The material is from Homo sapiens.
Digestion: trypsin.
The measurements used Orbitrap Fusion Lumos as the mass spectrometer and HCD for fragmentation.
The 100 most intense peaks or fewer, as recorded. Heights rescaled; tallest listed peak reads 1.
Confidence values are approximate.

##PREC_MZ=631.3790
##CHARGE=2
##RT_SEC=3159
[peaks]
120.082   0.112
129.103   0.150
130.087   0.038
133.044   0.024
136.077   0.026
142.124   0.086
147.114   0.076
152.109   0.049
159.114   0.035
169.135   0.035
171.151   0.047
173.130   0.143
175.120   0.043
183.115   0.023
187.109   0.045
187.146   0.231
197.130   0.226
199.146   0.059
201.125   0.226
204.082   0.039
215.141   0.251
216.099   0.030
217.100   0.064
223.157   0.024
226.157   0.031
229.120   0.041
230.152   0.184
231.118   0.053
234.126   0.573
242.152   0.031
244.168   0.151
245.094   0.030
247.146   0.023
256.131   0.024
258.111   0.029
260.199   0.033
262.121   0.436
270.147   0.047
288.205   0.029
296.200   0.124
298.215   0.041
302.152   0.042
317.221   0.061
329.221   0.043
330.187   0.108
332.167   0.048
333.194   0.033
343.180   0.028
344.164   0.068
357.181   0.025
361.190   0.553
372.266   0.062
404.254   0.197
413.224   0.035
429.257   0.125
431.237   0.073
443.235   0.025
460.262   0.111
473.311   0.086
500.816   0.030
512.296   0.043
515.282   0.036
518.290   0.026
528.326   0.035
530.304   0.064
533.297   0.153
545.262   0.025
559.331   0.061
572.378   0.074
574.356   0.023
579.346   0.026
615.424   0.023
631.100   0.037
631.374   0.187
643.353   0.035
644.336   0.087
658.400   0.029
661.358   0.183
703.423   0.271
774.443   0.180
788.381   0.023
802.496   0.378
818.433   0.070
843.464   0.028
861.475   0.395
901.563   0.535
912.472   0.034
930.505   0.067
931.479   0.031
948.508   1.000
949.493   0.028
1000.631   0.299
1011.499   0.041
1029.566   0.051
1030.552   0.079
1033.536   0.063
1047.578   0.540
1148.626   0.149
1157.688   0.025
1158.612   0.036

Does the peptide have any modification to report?
No, nothing to report.

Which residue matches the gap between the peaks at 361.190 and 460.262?
Observed 99.072, residue mass 99.068, matched to valine (V).

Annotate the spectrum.
y1+ = 147.114; y2+ = 244.168; y3+ = 372.266; y4+ = 473.311; y5+ = 572.378; y6+ = 703.423; y7+ = 802.496; y8+ = 901.563; y9+ = 1000.631; y9++ = 500.816; y10++ = 574.356; b2+ = 262.121; b3+ = 361.190; b4+ = 460.262; b5+ = 559.331; y1-H2O+ = 129.103; y1-NH3+ = 130.087; y2-H2O+ = 226.157; b2-NH3+ = 245.094; b3-H2O+ = 343.180; b3-NH3+ = 344.164; b4-NH3+ = 443.235; a2+ = 234.126; a3+ = 333.194; p++ = 631.374; internal VVV = 298.215; internal VTK = 329.221; internal VVM = 330.187; internal MVT = 332.167; internal VVVM = 429.257; internal VMVT = 431.237; F immonium = 120.082

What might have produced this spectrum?
NFVVVMVTKPK
Probability correct: 99%
Close rivals: none found
Apparently also in the isolation window: LTVSSLQESGLK (2+, m/z 631.36): b2+ = 215.141; y2+ = 260.199; y3+ = 317.221; y4+ = 404.254; y5+ = 533.297; y6+ = 661.358; y7+ = 774.443; y8+ = 861.475; y9+ = 948.508; y10+ = 1047.578; y11+ = 1148.626